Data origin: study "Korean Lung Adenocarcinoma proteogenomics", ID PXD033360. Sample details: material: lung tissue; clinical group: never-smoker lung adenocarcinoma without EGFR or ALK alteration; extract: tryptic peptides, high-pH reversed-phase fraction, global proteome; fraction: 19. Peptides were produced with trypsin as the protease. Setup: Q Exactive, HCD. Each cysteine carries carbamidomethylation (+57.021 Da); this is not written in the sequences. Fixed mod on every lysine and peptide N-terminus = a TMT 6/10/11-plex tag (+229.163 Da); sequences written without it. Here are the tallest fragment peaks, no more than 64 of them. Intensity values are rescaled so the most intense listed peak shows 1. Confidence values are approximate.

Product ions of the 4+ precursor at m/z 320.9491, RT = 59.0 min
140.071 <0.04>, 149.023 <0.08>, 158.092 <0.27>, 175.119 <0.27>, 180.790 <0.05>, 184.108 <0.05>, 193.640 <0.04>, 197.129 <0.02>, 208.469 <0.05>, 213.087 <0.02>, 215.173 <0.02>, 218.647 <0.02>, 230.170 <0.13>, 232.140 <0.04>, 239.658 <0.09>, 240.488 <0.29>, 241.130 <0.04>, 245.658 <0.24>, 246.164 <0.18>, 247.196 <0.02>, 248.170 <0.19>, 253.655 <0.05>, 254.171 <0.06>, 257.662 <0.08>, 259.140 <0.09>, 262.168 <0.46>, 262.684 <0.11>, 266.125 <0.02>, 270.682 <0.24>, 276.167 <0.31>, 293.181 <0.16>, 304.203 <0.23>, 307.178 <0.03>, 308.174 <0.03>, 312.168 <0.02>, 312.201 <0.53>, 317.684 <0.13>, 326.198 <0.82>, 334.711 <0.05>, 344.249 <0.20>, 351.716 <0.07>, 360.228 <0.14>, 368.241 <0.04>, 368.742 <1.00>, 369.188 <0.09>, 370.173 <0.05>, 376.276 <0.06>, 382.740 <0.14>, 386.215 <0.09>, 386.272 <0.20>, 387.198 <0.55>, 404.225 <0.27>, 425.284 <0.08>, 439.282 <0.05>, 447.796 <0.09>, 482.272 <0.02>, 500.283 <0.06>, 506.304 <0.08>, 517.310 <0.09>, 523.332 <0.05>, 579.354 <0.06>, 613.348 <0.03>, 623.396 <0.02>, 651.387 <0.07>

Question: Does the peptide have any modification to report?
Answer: No, none.

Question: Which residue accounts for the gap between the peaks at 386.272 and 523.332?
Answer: The two peaks differ by 137.060; this matches histidine (H), residue mass 137.059.

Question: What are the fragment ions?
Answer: y1 +R = 175.12; y2 +T = 276.17; y3 +Q = 404.23; y4 +L = 517.31; b1 +R = 386.27; b1^2 = 193.64; b2 +H = 523.33; b2^2 = 262.17; b3 +Q = 651.39; b3^2 = 326.20; b4^2 +I = 382.74; b5^2 +L = 439.28; y1-17 = 158.09; y2-17 = 259.14; y3-18 = 386.22; y3-17 = 387.20; y4-17 = 500.28; b2-17 = 506.30; b2-17^2 = 253.66; b3-17^2 = 317.68; a3 = 623.40; HQ internal = 266.13; intact tag = 230.17

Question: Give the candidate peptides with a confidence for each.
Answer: RHQILQTR (prob. 0.99)

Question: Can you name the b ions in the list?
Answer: b1, b2, b3, b4 and b5.